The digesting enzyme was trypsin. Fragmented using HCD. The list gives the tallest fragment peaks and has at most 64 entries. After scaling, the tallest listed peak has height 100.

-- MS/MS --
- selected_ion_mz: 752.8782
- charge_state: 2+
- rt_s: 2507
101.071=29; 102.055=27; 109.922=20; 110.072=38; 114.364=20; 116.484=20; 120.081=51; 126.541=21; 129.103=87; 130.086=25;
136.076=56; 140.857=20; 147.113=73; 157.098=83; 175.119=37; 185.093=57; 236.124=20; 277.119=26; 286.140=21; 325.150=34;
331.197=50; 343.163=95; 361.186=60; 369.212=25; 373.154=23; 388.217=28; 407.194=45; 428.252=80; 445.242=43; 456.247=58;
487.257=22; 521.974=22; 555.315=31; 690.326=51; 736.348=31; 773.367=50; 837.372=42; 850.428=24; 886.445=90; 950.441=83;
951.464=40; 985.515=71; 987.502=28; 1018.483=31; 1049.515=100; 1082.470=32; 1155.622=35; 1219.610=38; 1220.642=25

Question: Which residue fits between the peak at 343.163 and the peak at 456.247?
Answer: Spacing 113.084 -> leucine or isoleucine (L/I), residue mass 113.084.

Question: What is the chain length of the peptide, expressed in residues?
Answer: The peptide is 15 residues long.

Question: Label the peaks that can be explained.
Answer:
147.113	y1 +K
331.197	y3 +PS
388.217	y4 +G
445.242	y5 +G
690.326	y7 +NM
837.372	y8 +M(ox)
950.441	y9 +L
1049.515	y10 +V
1219.610	y12 +GI
185.093	b2 +SP
286.140	b3 +T
343.163	b4 +G
456.247	b5 +I
555.315	b6 +V
129.103	y1-H2O
130.086	y1-NH3
773.367	y8-CH4SO
886.445	y9-CH4SO
985.515	y10-CH4SO
1155.622	y12-CH4SO
325.150	b4-H2O
157.098	a2
428.252	a5
369.212	int PTGI

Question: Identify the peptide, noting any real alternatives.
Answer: {"SPTGIVLM(ox)NMGGPSK": "firm, 98%"}

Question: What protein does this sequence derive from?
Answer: Ferrochelatase, mitochondrial (HEM15, P16622), residues 37 to 51.